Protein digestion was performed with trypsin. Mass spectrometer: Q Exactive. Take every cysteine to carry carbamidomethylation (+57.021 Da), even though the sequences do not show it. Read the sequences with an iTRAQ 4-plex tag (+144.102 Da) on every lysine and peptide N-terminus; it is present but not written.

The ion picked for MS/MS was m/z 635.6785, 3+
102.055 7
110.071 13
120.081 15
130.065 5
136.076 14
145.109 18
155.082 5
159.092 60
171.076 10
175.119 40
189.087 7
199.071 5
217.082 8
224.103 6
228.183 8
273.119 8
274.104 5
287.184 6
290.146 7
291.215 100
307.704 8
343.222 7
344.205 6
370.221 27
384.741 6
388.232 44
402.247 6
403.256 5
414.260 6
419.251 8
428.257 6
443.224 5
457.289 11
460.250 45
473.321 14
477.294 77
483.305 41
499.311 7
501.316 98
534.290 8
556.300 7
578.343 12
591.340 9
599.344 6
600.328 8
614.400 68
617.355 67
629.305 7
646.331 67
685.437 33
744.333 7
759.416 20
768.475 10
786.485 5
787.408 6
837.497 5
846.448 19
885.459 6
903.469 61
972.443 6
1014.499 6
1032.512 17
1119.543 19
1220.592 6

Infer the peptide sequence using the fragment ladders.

Precursor m/z = 635.6785, charge = 3+, neutral mass = 1904.014 Da.

y series, C-terminal residue first, counted from water plus a proton (19.018):
y1 175.119: +156.101 = R
y2 290.146: +115.027 = D
y4 460.250: +170.104 = a gap that may be A + V, or G + L/I (this step gives no order)
y5 646.331: +186.081 = W
y6 759.416: +113.085 = L/I
y7 846.448: +87.032 = S
y8 903.469: +57.021 = G
y9 1032.512: +129.043 = E
y10 1119.543: +87.031 = S
y11 1220.592: +101.049 = T
Remaining mass between the last y ion and MH+: 684.43 = unidentified residues

Start at 1.007 (a proton) and follow the b series from the N-terminus:
b2 287.184: +286.177 = maybe A + A, after taking off the terminal +144.10
b3 388.232: +101.048 = T
b4 501.316: +113.084 = L/I
b5 614.400: +113.084 = L/I
b6 685.437: +71.037 = A
b7 786.485: +101.048 = T

These steps get as far as [286.177]TLLATSEGSLW[170.104]DR, leaving the gaps open. Read L as L or I.

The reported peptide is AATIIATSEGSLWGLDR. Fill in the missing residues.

Gap 286.177 -> [iTRAQ4plex]-AA (286.176)
Gap 170.104 -> GL (170.106)
Peptide mass: 1904.013 Da (calculated).

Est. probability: 0.99
Identified fragments: 175.12 [y(1)], 290.15 [y(2)], 460.25 [y(4)], 646.33 [y(5)], 759.42 [y(6)], 846.45 [y(7)], 903.47 [y(8)], 1032.51 [y(9)], 1119.54 [y(10)], 1220.59 [y(11)], 287.18 [b(2)], 388.23 [b(3)], 501.32 [b(4)], 614.40 [b(5)], 685.44 [b(6)], 786.49 [b(7)], 273.12 [y(2)-NH3], 443.22 [y(4)-NH3], 629.31 [y(5)-NH3], 885.46 [y(8)-H2O], 1014.50 [y(9)-H2O], 370.22 [b(3)-H2O], 483.31 [b(4)-H2O], 768.48 [b(7)-H2O], 473.32 [a(4)], 171.08 [internal TS-H2O], 189.09 [internal TS], 199.07 [internal SE-H2O], 217.08 [internal SE], 274.10 [internal SEG], 102.06 [E immonium], 159.09 [W immonium], 145.11 [cleaved tag]